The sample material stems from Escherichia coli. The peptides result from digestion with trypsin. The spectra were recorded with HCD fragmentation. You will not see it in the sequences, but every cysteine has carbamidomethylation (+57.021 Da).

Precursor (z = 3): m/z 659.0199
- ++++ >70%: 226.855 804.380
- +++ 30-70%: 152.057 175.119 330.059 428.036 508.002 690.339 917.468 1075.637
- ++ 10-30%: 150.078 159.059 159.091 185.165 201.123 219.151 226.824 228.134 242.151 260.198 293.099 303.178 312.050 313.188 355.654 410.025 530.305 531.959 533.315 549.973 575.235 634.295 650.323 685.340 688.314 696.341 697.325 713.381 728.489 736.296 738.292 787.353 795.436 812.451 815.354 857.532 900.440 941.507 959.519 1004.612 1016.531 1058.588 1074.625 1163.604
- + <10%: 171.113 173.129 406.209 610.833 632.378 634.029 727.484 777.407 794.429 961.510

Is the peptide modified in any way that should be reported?
Negative.

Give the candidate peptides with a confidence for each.
EKLDNLVFVINCNLQR
Posterior probability: 99%
Runners-up: -

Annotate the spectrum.
175.119 is y(1) +R; 303.178 is y(2) +Q; 530.305 is y(4) +NL; 690.339 is y(5) +C; 804.380 is y(6) +N; 917.468 is y(7) +I; 1016.531 is y(8) +V; 1163.604 is y(9) +F; 713.381 is b(6); 812.451 is b(7) +V; 959.519 is b(8) +F; 1058.588 is b(9) +V; 787.353 is y(6)-NH3; 900.440 is y(7)-NH3; 941.507 is b(8)-H2O

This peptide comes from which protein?
Pyruvate dehydrogenase E1 component (aceE, P0AFG9), residues 249 to 264.

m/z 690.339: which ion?
m/z 690.339 is labelled y(5), which refers to the last 5 residues (CNLQR), charge 1+.

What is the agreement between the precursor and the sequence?
The deviation from the calculated m/z of 659.0192 is +1.1 ppm.